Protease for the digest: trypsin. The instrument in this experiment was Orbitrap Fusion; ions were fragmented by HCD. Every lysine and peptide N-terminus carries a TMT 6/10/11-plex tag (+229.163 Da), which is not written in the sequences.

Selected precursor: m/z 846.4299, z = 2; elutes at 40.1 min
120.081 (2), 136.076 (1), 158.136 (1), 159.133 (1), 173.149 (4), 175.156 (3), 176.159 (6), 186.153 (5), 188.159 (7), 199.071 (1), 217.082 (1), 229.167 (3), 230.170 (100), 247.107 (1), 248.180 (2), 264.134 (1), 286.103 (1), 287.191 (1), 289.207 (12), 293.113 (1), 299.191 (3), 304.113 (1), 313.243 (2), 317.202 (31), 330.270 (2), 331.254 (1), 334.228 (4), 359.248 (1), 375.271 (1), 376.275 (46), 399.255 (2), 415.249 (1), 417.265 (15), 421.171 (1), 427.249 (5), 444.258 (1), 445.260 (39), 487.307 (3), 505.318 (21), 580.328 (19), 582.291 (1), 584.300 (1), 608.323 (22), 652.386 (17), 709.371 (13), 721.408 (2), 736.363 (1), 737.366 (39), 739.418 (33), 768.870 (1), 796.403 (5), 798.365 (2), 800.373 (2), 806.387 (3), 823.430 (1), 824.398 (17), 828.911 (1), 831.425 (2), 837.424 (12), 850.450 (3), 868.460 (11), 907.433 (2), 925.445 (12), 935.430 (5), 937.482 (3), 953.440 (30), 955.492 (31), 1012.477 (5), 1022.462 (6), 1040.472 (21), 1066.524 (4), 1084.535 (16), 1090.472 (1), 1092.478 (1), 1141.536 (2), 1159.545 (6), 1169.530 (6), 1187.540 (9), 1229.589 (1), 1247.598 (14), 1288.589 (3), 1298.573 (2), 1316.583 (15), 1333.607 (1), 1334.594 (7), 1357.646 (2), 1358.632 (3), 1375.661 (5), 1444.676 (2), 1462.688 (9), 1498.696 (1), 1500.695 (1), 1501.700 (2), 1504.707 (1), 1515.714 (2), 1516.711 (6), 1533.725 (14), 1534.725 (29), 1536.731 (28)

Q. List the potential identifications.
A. SQYESESFEK
Conf.: 99%

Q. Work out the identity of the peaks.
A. 230.170: whole tag, 376.275: y1, 445.260: b2, 737.366: b4, 739.418: y4, 955.492: y6, 317.202: b1, 953.440: b6, 608.323: b3, 505.318: y2, 1040.472: b7, 580.328: a3, 824.398: b5, 652.386: y3, 1084.535: y7, 1316.583: b9, 417.265: a2, 1247.598: y8, 709.371: a4, 837.424: precursor-H2O^2, 289.207: a1, 925.445: a6, 868.460: y5, 1187.540: b8, 1022.462: b7-H2O, 1159.545: a8, 1169.530: b8-H2O, 427.249: b2-H2O, 1012.477: a7, 796.403: a5, 935.430: b6-H2O, 1375.661: y9, 1066.524: y7-H2O, 1288.589: a9, 1358.632: y9-NH3, 806.387: b5-H2O, 487.307: y2-H2O, 937.482: y6-H2O, 850.450: y5-H2O, 721.408: y4-H2O, 1357.646: y9-H2O, 120.081: imm(F), 1298.573: b9-H2O, 217.082: internal-ES, 293.113: internal-YE, 421.171: internal-QYE, 199.071: internal-ES-H2O, 136.076: imm(Y), 1229.589: y8-H2O, 359.248: y1-NH3, 304.113: internal-SES, 286.103: internal-SES-H2O

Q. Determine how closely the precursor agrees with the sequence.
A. theoretical_mz=846.4301; error=-0.2 ppm.

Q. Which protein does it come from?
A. Bruchpilot, isoform N (brp, A0ACD4DAP6), residues 1585 to 1594.